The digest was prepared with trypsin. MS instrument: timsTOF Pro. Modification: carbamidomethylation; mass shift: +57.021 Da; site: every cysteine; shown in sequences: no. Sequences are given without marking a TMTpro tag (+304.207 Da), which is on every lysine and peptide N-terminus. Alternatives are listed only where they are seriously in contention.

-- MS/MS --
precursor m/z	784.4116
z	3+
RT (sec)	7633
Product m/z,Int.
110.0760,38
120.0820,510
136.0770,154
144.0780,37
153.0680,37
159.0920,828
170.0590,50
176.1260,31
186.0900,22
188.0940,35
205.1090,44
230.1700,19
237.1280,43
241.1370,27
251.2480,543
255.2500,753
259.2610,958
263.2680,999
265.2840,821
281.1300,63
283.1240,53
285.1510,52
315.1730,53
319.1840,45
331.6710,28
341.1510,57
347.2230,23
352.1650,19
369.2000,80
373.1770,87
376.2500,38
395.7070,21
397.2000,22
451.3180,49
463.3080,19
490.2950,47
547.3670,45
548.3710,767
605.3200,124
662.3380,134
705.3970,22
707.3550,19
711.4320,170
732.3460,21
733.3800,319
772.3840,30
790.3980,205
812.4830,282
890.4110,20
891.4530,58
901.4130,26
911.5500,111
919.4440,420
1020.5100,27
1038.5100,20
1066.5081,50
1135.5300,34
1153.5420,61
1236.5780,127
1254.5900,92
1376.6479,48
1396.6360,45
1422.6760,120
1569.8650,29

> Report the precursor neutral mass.
2350.213 Da, i.e. (m/z − 1.00728) × 3.

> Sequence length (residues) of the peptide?
A total of 16 residues.

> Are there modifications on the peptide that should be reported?
None.

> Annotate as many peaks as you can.
120.0820 = imm. F, 136.0770 = imm. Y, 159.0920 = imm. W, 376.2500 = b1, 451.3180 = y1, 490.2950 = b2, 548.3710 = y2, 605.3200 = b3, 662.3380 = b4, 711.4320 = y3, 733.3800 = b5, 772.3840 = b6-H2O, 790.3980 = b6, 812.4830 = y4, 891.4530 = a7, 911.5500 = y5, 919.4440 = b7, 1038.5100 = a8, 1066.5081 = b8, 1135.5300 = b9-H2O, 1153.5420 = b9, 1236.5780 = b10-H2O, 1254.5900 = b10

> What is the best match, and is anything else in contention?
1. ANDGAGEFSTWVTYPK	99%

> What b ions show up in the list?
b1, b2, b3, b4, b5, b6, b7, b8, b9 and b10.

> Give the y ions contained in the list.
y1, y2, y3, y4 and y5.